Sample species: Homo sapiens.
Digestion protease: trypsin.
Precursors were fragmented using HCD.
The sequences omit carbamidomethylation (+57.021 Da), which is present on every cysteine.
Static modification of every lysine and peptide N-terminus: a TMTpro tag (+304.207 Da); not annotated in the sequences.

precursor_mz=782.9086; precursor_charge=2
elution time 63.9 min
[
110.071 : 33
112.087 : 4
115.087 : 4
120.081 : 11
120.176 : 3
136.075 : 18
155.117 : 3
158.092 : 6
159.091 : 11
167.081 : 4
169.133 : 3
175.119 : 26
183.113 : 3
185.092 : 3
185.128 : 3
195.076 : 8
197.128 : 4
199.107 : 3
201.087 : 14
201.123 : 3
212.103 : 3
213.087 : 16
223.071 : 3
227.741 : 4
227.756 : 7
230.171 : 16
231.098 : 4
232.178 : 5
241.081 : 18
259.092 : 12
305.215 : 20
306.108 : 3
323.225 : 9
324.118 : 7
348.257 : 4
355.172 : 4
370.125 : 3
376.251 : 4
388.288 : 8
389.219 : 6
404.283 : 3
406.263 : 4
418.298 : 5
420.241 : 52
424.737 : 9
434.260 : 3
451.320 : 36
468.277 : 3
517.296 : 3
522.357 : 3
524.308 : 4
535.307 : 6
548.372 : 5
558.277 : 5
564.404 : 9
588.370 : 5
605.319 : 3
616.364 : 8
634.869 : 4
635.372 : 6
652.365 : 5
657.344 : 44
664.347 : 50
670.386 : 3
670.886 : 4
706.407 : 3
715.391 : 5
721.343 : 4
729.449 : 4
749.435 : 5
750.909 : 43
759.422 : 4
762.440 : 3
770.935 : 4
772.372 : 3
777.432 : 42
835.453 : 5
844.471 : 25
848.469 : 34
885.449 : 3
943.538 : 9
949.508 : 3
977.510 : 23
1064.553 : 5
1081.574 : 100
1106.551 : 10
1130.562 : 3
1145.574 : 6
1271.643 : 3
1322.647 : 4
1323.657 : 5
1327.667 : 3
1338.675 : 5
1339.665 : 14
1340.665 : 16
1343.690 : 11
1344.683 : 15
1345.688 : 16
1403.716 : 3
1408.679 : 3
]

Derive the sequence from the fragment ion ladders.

Precursor neutral mass is 1563.803 Da (m/z 782.9086, charge state 2+).

y series, reading in from the C-terminus, initial value water plus a proton (19.018):
y1 175.119: +156.101 = R
y ion 721.343: +546.224 = a gap that this step does not resolve
y ion 1145.574: +424.231 = a gap that this step does not resolve
Final y -> MH+: 419.24 = D with the terminal +304.21

We read the b series from the N-terminus, starting from a proton (1.007):
b1 420.241: +419.234 = D with the terminal +304.21
b2 517.296: +97.055 = P
b3 616.364: +99.068 = V
b4 729.449: +113.085 = L/I
b5 844.471: +115.022 = D
b6 943.538: +99.067 = V

Joining the ladders at b 943.538 and y 175.119: 447.16 = a gap that this step does not resolve

Combined: DPVLDV[447.16 Da]R. These steps give only the mass of each gap. Any L could be I.

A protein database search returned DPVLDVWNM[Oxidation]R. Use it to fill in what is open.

- WNM[Oxidation]: calculated 447.158, observed 447.16
Total: 1563.804 Da calculated, 1563.803 Da from the precursor.

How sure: very high, 99%
Peak assignments: immonium R-NH3 at 112.087; y1-NH3 at 158.092; immonium W at 159.091; y1 at 175.119; whole tag at 305.215; b1 at 420.241; b2 at 517.296; y4-CH4SO at 558.277; a3 at 588.370; b3 at 616.364; y5-CH4SO at 657.344; y5 at 721.343; b4 at 729.449; parent-CH4SO²⁺ at 750.909; y6-CH4SO at 772.372; b5 at 844.471; b6 at 943.538; y9-CH4SO at 1081.574; y9 at 1145.574